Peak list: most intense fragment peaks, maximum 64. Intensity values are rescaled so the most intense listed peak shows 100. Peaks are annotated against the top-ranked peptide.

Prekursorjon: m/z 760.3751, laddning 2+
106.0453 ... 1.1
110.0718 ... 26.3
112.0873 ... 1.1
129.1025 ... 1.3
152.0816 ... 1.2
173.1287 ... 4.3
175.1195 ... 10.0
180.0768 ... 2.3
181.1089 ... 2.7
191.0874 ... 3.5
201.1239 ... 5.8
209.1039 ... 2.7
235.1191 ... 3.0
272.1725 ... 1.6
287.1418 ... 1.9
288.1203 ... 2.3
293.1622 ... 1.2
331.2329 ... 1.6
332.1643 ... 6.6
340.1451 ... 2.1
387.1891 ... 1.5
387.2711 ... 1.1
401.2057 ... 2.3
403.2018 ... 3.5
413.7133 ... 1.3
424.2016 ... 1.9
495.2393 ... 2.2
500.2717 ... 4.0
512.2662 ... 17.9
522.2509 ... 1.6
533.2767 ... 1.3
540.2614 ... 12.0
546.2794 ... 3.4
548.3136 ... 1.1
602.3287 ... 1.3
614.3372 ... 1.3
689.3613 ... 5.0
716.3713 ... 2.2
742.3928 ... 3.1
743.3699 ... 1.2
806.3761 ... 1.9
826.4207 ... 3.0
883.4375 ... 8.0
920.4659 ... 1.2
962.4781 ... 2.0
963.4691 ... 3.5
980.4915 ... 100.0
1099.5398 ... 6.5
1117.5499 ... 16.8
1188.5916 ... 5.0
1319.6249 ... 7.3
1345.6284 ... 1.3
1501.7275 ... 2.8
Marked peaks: y_1 at 175.1195; y_5 at 602.3287; y_6 at 689.3613; y_7 at 826.4207; y_7++ at 413.7133; y_8 at 883.4375; y_9 at 980.4915; y_10 at 1117.5499; y_11 at 1188.5916; y_12 at 1319.6249; b_2 at 201.1239; b_3 at 332.1643; b_4 at 403.2018; b_5 at 540.2614; b_10++ at 495.2393; b_13 at 1345.6284; y_9-H2O at 962.4781; y_9-NH3 at 963.4691; y_10-H2O at 1099.5398; b_5-H2O at 522.2509; a_2 at 173.1287; a_5 at 512.2662; internal AH-CO at 181.1089; internal AH at 209.1039; internal HP at 235.1191; internal MAH at 340.1451; immonium H at 110.0718; immonium R-NH3 at 112.0873
Sequences that fit: {"SLMAHPGHSANLER": "99%"}
Mods: none
Chemical formula: C63H102N22O20S
Mass error: -0.3 ppm
Intensity explained: 85%
Bond coverage: 10 of 13
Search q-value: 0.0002
Protein match: Decarbamoylnovobiocin carbamoyltransferase (novN, A0ABY3YVV6)
Residues: 400-413
Observed mass: 1518.736 Da

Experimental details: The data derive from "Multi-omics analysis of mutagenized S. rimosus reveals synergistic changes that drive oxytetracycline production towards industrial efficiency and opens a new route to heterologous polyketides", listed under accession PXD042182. The sample comes from Streptomyces rimosus subsp. rimosus. Experimental condition: material: cells. The peptides come from proteins digested with trypsin. Instrument | Q Exactive HF. Processing: isotope clusters collapsed and converted to charge 1; other peaks left as measured.